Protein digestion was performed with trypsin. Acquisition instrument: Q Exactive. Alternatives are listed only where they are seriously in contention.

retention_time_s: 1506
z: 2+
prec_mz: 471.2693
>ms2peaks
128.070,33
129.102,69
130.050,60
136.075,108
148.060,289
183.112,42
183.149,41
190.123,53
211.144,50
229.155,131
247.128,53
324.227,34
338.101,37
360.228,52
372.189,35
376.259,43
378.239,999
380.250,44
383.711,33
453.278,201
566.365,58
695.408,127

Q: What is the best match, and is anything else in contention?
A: {"GGKPIIEVE": "99%"}

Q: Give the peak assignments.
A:
y1: 148.060
y2: 247.128
b5: 453.278
b6: 566.365
b7: 695.408
y1-18: 130.050
int. PII: 324.227

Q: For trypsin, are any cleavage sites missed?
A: No.

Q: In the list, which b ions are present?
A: b5, b6 and b7.